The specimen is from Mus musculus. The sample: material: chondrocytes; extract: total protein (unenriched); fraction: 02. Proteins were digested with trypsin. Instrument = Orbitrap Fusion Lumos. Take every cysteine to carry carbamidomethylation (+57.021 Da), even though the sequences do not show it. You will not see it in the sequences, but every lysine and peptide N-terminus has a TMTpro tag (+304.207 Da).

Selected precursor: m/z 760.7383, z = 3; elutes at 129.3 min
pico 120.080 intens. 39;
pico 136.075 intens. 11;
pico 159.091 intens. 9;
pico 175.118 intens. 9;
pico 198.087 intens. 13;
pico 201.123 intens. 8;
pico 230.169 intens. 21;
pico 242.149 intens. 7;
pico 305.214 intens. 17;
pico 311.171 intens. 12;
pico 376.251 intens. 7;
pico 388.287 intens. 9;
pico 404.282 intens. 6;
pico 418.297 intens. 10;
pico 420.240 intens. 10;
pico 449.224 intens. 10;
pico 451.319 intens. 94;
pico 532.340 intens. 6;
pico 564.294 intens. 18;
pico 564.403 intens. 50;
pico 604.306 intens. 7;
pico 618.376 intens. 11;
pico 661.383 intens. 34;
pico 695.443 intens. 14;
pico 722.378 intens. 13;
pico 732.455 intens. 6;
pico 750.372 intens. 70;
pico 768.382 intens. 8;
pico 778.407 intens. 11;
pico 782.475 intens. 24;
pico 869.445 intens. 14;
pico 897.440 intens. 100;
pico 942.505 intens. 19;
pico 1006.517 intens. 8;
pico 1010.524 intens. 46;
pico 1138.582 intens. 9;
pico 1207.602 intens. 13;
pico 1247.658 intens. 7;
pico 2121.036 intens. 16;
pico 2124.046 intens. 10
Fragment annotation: 120.080 immonium F; 159.091 immonium W; 201.123 internal SL; 242.149 internal IQ; 305.214 intact tag; 420.240 b1; 451.319 y1; 564.294 b3; 564.403 y2; 695.443 y3; 722.378 a4; 750.372 b4; 782.475 y4; 869.445 a5; 897.440 b5; 942.505 y5; 1010.524 b6; 1138.582 b7; 1207.602 b8-18
Possible peptides:
#1 DGSWFIQSLCSMLK	secure, 99%
Mass error: -0.4 ppm | Bonds covered: 11 of 13 | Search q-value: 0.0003 | From protein: Caspase-3 (Casp3, P70677) | Order taken from the database: G2-S3, S8-L9